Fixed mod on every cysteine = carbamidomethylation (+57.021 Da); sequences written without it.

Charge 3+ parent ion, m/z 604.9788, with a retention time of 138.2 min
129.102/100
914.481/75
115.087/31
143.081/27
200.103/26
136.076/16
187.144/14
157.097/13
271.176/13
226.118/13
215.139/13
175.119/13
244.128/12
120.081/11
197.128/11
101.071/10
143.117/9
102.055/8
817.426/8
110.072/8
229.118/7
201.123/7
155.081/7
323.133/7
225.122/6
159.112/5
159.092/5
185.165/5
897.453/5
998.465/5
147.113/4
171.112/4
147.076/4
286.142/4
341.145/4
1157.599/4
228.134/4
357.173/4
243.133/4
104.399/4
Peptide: AAGVELDDKPGGLTQWR
Certainty: 90%
Lower-ranked matches: n/a
PTMs: none; Explained intensity: 41%; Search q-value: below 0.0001; Source protein: Cysteine--tRNA ligase (cysS, Q7WLL0); Location: 467-483; Species: Bordetella bronchiseptica; Order not shown by the fragments: V4-D7, D8-K9, G11-W16
Fragment assignments:
| m/z | ion |
|---|---|
| 175.119 | y1+ |
| 817.426 | y7+ |
| 914.481 | y8+ |
| 1157.599 | y10+ |
| 143.081 | b2+ |
| 200.103 | b3+ |
| 897.453 | y8-NH3+ |
| 115.087 | a2+ |
| 228.134 | int AGV |
| 357.173 | int AGVE |
| 101.071 | immonium Q |
| 102.055 | immonium E |
| 159.092 | immonium W |

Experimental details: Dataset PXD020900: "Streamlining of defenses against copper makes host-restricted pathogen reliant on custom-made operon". Sample source (organism): Bordetella bronchiseptica. Sample conditions: material: cells; medium: Stainer-Scholte medium. Protein cleavage by trypsin. Acquisition instrument: Q Exactive.